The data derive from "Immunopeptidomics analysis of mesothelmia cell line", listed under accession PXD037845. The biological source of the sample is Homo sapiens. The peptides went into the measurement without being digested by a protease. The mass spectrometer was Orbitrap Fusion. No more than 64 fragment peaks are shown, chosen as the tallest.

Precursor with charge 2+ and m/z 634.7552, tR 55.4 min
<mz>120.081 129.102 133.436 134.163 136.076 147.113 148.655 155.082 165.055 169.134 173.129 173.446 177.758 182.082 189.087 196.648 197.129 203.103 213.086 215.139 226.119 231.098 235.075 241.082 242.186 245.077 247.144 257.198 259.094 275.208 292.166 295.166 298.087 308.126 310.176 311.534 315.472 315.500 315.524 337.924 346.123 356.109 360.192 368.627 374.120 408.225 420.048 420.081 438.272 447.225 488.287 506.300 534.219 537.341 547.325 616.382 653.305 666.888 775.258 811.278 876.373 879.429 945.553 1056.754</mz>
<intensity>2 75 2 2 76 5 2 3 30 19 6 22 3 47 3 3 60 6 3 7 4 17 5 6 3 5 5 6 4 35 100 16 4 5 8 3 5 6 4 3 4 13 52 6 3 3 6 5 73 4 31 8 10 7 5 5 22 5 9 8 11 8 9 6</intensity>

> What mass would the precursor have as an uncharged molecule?
Taking the proton mass 1.00728 off the m/z and then multiplying by 2 gives 1267.496 Da.

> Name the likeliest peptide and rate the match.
{"TEDSSM[+15.9949]SGYLY": 0.99}

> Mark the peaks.
182.082 -> y1+; 295.166 -> y2+; 231.098 -> b2+; 346.123 -> b3+; 811.278 -> b8+; 213.086 -> b2-H2O+; 203.103 -> a2+; 136.076 -> immonium Y